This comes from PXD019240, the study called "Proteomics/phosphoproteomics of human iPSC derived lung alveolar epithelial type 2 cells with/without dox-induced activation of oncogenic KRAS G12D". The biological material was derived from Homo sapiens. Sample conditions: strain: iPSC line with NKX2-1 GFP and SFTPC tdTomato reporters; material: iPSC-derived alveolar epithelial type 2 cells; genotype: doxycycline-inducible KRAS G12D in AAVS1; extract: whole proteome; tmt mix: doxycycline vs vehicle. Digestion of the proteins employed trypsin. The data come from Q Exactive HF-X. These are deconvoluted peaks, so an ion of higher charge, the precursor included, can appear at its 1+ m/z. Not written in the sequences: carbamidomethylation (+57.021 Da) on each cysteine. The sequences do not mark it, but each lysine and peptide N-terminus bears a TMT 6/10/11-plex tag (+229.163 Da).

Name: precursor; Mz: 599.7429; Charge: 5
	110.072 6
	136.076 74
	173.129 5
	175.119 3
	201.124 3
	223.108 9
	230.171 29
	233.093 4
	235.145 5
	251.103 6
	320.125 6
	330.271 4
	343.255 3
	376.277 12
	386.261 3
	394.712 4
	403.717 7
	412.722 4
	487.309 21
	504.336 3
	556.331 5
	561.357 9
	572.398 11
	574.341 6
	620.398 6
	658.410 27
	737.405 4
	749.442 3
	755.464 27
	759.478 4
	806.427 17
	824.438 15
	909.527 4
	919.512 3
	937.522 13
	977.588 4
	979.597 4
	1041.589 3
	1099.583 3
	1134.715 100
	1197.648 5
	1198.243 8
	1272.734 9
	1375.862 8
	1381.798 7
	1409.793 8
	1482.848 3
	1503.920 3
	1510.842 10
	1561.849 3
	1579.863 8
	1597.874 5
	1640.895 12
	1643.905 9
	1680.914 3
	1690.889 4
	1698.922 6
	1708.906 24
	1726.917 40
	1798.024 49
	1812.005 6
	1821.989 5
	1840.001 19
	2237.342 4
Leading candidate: GKDLGTQNHTSELILSSPPGQK
Est. probability: 99%
Close rivals: nothing close
PTMs: only the fixed ones
Elemental formula: C122[13C]12H223N32[15N]3O41
Theoretical neutral mass: 2993.6754 Da
Precursor error: +0.9 ppm
Bond coverage: 12 of 21
Protein match: Microtubule-associated tumor suppressor 1 (MTUS1, Q9ULD2)
Organism: Homo sapiens
Fragment annotation: 110.072 (imm. H), 230.171 (cleaved tag), 376.277 (y1), 487.309 (y2-17), 504.336 (y2), 561.357 (y3), 658.410 (y4), 755.464 (y5), 759.478 (b3), 1272.734 (b8), 1381.798 (a9), 1409.793 (b9), 1482.848 (a10), 1510.842 (b10), 1579.863 (b11-18), 1597.874 (b11), 1698.922 (a12), 1708.906 (b12-18), 1726.917 (b12), 1812.005 (a13), 1821.989 (b13-18), 1840.001 (b13)